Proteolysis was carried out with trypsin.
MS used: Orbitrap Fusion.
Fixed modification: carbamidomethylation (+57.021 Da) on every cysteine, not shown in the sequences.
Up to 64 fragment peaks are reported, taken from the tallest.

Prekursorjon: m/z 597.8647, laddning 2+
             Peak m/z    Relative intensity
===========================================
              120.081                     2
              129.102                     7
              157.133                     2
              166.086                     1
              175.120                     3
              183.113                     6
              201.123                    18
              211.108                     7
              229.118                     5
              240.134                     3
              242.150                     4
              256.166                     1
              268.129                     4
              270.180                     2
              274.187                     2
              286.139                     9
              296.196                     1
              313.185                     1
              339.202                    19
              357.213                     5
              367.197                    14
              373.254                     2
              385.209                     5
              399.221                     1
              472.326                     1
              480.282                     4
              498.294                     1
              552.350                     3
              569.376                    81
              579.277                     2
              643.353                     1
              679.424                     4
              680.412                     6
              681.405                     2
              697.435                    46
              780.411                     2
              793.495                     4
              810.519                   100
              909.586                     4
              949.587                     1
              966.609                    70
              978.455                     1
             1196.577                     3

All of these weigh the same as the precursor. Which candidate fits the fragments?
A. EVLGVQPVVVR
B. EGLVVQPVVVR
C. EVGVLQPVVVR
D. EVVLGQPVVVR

EVGVLQPVVVR, listed as C.

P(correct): 99%
Annotation:
ion	m/z
y1	175.120
a2	201.123
b2-H2O	211.108
b2	229.118
int(LQ)	242.150
int(VGV)	256.166
b3-H2O	268.129
int(GVL)	270.180
y2	274.187
b3	286.139
int(PVV)	296.196
int(LQP)	339.202
a4	357.213
b4-H2O	367.197
y3	373.254
b4	385.209
y4	472.326
b5-H2O	480.282
b5	498.294
y5-NH3	552.350
y5	569.376
y6-NH3	680.412
y6	697.435
y7-NH3	793.495
y7	810.519
y8	909.586
y9-NH3	949.587
y9	966.609